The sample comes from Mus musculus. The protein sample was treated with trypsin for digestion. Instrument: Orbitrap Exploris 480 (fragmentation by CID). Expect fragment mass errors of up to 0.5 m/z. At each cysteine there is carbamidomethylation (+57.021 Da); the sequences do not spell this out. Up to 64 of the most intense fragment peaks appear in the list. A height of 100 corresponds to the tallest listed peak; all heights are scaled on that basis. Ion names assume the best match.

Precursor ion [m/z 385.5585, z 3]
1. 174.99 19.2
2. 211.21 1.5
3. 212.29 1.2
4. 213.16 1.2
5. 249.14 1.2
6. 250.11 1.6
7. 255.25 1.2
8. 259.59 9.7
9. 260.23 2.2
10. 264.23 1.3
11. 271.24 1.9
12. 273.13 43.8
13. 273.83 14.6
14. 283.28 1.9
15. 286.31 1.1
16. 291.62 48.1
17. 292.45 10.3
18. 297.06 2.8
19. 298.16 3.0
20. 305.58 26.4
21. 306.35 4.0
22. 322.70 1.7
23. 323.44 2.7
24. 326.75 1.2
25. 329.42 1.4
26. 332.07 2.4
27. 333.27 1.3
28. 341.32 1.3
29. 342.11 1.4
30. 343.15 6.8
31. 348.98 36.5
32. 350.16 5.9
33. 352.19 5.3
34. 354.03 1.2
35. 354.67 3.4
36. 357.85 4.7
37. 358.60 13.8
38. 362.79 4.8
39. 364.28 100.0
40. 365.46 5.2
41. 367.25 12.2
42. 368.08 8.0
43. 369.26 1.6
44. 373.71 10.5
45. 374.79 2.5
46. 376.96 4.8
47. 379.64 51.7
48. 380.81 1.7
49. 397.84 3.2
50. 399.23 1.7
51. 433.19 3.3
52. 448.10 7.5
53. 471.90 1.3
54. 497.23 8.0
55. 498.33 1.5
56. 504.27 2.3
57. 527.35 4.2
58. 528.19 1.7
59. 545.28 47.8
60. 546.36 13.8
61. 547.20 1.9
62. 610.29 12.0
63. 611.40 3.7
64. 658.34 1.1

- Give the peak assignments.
  260.23 y2 +IK
545.28 y5 +PST
273.13 y5++
504.27 y9++
497.23 b4
610.29 b5 +L
305.58 b5++
397.84 b7++ +PS
343.15 y3-H2O
498.33 b4 isotope
546.36 y5 isotope
611.40 b5 isotope

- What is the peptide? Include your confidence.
  M[+15.9949]LHVLPSTIK
Assignment confidence: high, 98%

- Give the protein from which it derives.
  Probable RNA-binding protein 19 (Rbm19, Q8R3C6), residues 470 to 479.

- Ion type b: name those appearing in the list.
  b4, b5 and b7.

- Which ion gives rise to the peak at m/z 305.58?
  m/z 305.58 = b5++; the first 5 residues (MLHVL), charge 2+.